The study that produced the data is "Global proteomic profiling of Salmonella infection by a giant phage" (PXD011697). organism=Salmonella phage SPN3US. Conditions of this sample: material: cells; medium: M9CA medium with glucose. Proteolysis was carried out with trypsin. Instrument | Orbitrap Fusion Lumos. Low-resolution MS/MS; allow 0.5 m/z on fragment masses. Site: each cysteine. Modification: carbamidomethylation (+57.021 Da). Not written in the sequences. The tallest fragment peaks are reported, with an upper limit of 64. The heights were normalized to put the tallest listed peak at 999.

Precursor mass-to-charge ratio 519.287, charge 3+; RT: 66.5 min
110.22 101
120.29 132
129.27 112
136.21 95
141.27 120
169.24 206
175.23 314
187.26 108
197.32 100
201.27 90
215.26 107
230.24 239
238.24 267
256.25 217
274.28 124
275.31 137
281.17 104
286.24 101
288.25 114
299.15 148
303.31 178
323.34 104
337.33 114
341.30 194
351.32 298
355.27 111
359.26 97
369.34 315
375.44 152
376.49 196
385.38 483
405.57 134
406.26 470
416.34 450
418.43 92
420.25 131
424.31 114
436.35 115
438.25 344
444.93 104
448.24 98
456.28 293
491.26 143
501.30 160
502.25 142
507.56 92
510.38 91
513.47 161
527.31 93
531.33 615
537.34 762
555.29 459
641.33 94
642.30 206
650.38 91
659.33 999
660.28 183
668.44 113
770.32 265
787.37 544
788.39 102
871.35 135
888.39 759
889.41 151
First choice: PASISVITQQDLQR, almost certain
Formula: C66H114N20O23 | Calculated mass: 1554.8366 Da | Intensity explained: 61% | Bond coverage: 12 of 13 | Residues the ladder does not order: P1-A2
Labelled peaks:
m/z 169.24: b(2)
m/z 175.23: y(1)
m/z 238.24: b(3)-H2O
m/z 256.25: b(3)
m/z 286.24: y(2)-NH3
m/z 303.31: y(2)
m/z 351.32: b(4)-H2O
m/z 369.34: b(4)
m/z 385.38: b(8)^2
m/z 416.34: y(3)
m/z 438.25: b(5)-H2O
m/z 444.93: y(7)^2
m/z 456.28: b(5)
m/z 501.30: y(8)^2
m/z 531.33: y(4)
m/z 537.34: b(6)-H2O
m/z 555.29: b(6)
m/z 659.33: y(5)
m/z 660.28: y(5) M+1
m/z 668.44: b(7)
m/z 787.37: y(6)
m/z 788.39: y(6) M+1
m/z 888.39: y(7)
m/z 889.41: y(7) M+1